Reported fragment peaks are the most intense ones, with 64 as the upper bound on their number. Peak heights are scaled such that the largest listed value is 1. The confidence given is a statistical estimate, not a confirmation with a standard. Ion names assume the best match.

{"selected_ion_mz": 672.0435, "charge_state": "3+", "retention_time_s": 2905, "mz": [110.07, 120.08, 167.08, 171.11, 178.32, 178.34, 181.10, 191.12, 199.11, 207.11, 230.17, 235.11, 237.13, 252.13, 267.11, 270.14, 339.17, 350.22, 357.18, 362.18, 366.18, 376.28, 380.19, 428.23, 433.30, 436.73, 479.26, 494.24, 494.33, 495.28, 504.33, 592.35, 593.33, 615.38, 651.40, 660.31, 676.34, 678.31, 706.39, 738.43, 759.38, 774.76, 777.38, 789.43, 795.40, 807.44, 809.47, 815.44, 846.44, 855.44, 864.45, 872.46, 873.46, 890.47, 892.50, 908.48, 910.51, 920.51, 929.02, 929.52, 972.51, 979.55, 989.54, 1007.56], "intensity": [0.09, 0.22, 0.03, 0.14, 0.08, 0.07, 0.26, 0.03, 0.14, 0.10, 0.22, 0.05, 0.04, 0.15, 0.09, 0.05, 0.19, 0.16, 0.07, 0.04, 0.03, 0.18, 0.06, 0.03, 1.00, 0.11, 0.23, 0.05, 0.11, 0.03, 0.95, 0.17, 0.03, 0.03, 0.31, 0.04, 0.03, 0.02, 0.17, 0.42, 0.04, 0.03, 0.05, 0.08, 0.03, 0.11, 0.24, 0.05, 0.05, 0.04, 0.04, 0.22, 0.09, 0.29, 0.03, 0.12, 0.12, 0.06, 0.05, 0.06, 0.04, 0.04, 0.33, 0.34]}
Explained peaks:
| m/z | ion |
|---|---|
| 376.28 | y1 +K(+229.16) |
| 433.30 | y2 +G |
| 504.33 | y3 +A |
| 651.40 | y4 +F |
| 738.43 | y5 +S |
| 809.47 | y6 +A |
| 910.51 | y7 +T |
| 350.22 | b3 +IVH |
| 479.26 | b4 +E |
| 592.35 | b5 +L |
| 706.39 | b6 +N |
| 807.44 | b7 +T |
| 908.48 | b8 +T |
| 789.43 | b7-H2O |
| 890.47 | b8-H2O |
| 989.54 | b9-H2O |
| 1007.56 | parent 2+ |
| 171.11 | internal PT-CO |
| 181.10 | internal PT-H2O |
| 199.11 | internal PT |
| 207.11 | internal SF-CO |
| 235.11 | internal SF |
| 237.13 | internal VH |
| 252.13 | internal PTA-H2O |
| 267.11 | internal HE |
| 270.14 | internal PTA |
| 339.17 | internal ELN-H2O |
| 357.18 | internal ELN |
| 362.18 | internal HEL-H2O |
| 366.18 | internal VHE |
| 380.19 | internal HEL |
| 494.24 | internal HELN |
| 110.07 | imm(H) |
| 120.08 | imm(F) |
| 230.17 | tag ion |
Peptide: IVHELNTTVPTASFAGK(+229.16), probability 0.99
Modified residues: a TMT 6/10/11-plex tag on K17
Formula: C88[13C]4H149N22[15N]O27
Intensity explained: 83%
Backbone bonds with an ion: 13 of 16
Source protein: Protein MIX23 (MIX23, Q4VC31)
Location: 30-46
Protein's organism: Homo sapiens

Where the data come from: This one is from Homo sapiens. Digestion: trypsin. Fragmentation was carried out by HCD, with Orbitrap Fusion Lumos as the instrument.